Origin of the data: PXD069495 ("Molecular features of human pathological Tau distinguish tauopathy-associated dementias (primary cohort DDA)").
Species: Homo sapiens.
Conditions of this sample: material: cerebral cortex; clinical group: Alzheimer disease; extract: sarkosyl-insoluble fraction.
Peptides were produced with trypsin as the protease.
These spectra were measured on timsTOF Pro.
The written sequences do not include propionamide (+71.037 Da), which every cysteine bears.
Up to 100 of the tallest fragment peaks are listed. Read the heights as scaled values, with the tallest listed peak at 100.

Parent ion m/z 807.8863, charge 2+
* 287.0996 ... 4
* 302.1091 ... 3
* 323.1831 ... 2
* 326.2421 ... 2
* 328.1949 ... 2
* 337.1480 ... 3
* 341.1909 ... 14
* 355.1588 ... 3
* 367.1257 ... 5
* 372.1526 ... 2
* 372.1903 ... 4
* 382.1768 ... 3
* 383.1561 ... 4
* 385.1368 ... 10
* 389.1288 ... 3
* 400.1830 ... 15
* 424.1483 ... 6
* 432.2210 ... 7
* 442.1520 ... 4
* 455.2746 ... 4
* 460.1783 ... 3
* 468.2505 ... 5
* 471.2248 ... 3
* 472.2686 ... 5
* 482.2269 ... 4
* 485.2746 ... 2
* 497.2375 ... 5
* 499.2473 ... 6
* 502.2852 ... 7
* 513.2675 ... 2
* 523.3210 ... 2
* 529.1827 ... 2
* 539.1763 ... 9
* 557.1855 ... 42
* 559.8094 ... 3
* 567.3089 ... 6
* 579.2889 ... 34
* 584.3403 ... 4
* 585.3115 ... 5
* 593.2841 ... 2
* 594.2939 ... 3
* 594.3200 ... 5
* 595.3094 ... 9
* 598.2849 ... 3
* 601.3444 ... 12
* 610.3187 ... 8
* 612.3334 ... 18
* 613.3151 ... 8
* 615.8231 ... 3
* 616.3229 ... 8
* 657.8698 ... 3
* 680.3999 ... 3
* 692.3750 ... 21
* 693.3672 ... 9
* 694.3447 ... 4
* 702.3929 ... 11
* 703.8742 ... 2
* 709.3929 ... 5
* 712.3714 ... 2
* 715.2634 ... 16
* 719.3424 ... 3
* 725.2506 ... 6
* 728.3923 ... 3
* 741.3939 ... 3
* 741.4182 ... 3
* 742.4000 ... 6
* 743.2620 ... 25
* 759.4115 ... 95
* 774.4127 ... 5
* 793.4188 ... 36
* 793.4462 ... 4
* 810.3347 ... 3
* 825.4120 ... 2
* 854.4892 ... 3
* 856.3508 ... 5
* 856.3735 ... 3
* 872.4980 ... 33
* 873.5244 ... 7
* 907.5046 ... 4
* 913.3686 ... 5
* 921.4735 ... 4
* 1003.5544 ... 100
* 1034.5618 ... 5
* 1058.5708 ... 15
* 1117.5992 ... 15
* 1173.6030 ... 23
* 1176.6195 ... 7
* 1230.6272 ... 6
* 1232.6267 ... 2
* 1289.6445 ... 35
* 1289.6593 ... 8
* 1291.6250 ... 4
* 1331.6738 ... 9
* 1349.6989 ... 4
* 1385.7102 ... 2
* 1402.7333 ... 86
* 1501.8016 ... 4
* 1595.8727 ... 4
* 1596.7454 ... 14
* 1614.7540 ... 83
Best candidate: (pyro)-QGDTGDWIGTFLGHK - 0.99
Molecular formula: C73H103N19O23
Monoisotopic mass: 1613.7474 Da
Precursor error: +6.6 ppm
Intensity explained: 41%
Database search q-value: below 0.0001
Protein: Serine-threonine kinase receptor-associated protein (STRAP, Q9Y3F4)
Organism: Homo sapiens
Precursor neutral mass: 1613.758 Da
Annotated peaks:
323.18	y3-H2O
341.19	y3
367.13	b4-H2O
385.14	b4
389.13	DTGD internal
424.15	b5-H2O
442.15	b5
539.18	b6-H2O
557.19	b6
601.34	y5
615.82	y11 2+
702.39	y6
715.26	a7
725.25	b7-H2O
741.39	y7-H2O
743.26	b7
759.41	y7
854.49	y8-H2O
856.35	b8
872.50	y8
913.37	b9
1058.57	y9
1173.60	y10
1230.63	y11
1331.67	y12
1614.75	precursor